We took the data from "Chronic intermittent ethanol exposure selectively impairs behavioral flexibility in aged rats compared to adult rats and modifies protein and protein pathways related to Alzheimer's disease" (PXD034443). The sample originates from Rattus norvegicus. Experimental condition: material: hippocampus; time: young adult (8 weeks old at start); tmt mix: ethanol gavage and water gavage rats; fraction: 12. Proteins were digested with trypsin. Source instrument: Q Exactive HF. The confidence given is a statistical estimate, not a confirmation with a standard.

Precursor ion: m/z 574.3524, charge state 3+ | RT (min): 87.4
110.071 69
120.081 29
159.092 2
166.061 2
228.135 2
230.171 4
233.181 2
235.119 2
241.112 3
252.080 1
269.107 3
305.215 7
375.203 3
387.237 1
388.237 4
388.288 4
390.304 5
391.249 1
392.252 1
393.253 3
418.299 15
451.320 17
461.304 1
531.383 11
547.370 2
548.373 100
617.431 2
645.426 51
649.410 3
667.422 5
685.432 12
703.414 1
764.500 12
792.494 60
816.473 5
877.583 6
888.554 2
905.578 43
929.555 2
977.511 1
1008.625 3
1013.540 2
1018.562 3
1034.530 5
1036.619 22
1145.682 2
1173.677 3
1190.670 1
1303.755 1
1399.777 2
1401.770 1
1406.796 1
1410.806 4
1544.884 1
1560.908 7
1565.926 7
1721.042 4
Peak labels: 548.373 y2, 110.071 Imm-H, 792.494 b4, 645.426 b3, 905.578 b5, 120.081 Imm-F, 1036.619 b6, 451.320 y1, 418.299 b1, 764.500 a4, 685.432 y3, 531.383 b2, 305.215 intact tag, 877.583 a5, 816.473 y4, 667.422 y3-H2O, 390.304 a1, 1721.042 precursor, 269.107 int. MH, 1008.625 a6, 1173.677 b7, 375.203 int. LNF, 241.112 int. MH-CO, 235.119 int. HP, 1145.682 a7, 888.554 b5-NH3, 617.431 a3, 929.555 y5, 228.135 int. LN, 1303.755 y8, 1190.670 y7
Peptide: [TMTpro]-ILNFLMHPK[TMTpro], 99%
Modifications: a TMTpro tag on the N-terminus and a TMTpro tag on K9
Molecular formula: C69[13C]14H135N15[15N]4O17S
Precursor mass error: -0.1 ppm
Matched intensity: 88%
Backbone bonds with an ion: 8 of 8
From protein: Protein DEK (Dek, Q6AXS3)
Taxon: Rattus norvegicus
Precursor neutral mass: 1720.035 Da
Residues whose order the peaks leave open: none